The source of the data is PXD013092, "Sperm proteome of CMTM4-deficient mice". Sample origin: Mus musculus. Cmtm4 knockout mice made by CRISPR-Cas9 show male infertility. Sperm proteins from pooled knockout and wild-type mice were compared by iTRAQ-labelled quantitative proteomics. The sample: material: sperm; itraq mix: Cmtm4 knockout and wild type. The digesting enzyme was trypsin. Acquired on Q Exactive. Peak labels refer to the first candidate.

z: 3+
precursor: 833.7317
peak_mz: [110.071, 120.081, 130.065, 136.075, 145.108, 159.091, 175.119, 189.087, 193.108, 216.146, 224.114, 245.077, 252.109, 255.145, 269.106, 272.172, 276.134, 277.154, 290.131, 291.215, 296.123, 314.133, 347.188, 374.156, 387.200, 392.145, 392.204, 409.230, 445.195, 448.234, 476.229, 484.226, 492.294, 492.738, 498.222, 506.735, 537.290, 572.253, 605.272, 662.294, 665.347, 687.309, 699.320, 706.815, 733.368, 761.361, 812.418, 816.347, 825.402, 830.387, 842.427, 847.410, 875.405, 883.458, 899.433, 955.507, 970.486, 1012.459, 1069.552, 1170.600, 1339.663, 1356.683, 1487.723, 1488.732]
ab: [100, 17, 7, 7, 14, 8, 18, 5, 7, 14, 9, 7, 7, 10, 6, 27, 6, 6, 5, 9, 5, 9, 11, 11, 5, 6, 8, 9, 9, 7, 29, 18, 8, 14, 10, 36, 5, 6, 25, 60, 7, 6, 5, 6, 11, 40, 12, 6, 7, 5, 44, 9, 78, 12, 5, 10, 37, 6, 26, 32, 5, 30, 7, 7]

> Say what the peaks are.
175.12 -> y1; 272.17 -> y2; 409.23 -> y3; 537.29 -> y4; 665.35 -> y5; 812.42 -> y6; 883.46 -> y7; 970.49 -> y8; 1069.55 -> y9; 1170.60 -> y10; 1356.68 -> y11; 1487.72 -> y12; 216.15 -> b1; 347.19 -> b2; 476.23 -> b3; 605.27 -> b4; 662.29 -> b5; 761.36 -> b6; 875.41 -> b7; 1012.46 -> b8; 506.74 -> b8(2+); 572.25 -> b9(2+); 255.15 -> y2-NH3; 392.20 -> y3-NH3; 1339.66 -> y11-NH3; 498.22 -> b8-NH3(2+); 706.82 -> b11-H2O(2+); 448.23 -> a3; 733.37 -> a6; 847.41 -> a7; 224.11 -> int NH-CO; 252.11 -> int NH; 269.11 -> int HM; 276.13 -> int FQ; 387.20 -> int WTV; 110.07 -> imm(H); 120.08 -> imm(F); 159.09 -> imm(W); 145.11 -> intact tag; 1488.73 -> y12 isotope

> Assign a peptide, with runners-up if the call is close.
(itraq4)-AMEEGVNHMWTVSAFQQHPR (confidence 0.99)

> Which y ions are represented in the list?
y1, y2, y3, y4, y5, y6, y7, y8, y9, y10, y11 and y12.

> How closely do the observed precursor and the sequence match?
The calculated value is m/z 833.7308, and the resulting error is +1.1 ppm.

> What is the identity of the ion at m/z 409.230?
Peak at m/z 409.230, assigned y3: the last 3 residues (HPR), charge 1+.